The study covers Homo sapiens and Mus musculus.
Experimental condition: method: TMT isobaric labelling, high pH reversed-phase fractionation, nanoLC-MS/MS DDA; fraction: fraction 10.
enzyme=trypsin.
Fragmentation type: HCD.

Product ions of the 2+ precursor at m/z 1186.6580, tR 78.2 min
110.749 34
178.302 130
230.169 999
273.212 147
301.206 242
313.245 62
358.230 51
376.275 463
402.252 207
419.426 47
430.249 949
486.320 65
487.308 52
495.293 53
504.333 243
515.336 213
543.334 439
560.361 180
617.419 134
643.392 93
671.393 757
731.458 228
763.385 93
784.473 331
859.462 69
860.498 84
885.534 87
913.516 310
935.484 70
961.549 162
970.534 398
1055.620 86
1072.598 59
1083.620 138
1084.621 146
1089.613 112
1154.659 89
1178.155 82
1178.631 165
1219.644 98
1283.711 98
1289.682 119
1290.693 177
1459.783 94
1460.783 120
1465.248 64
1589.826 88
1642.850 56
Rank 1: (+229.16)-AEIQLEGIAEQTENLQK(+229.16) (0.99)
Elemental formula: C97[13C]8H176N24[15N]2O35
Calculated monoisotopic mass: 2371.3000 Da
Mass error: +0.6 ppm
Bonds covered: 16 of 16
Protein: Laminin subunit alpha-1 (Lama1, P19137)
Neutral mass: 2371.301 Da
Residues the ladder does not order: none
Peak annotations: [(376.28, "y1"), (504.33, "y2"), (617.42, "y3"), (731.46, "y4"), (860.50, "y5"), (961.55, "y6"), (1089.61, "y7"), (1289.68, "y9"), (1459.78, "y11"), (301.21, "b1"), (430.25, "b2"), (543.33, "b3"), (671.39, "b4"), (784.47, "b5"), (913.52, "b6"), (970.53, "b7"), (1083.62, "b8"), (1154.66, "b9"), (1283.71, "b10"), (486.32, "y2-H2O"), (487.31, "y2-NH3"), (273.21, "a1"), (402.25, "a2"), (515.34, "a3"), (643.39, "a4"), (1055.62, "a8"), (1178.16, "p-NH3^2+"), (230.17, "whole tag"), (1084.62, "b8 isotope"), (1290.69, "y9 isotope"), (1460.78, "y11 isotope")]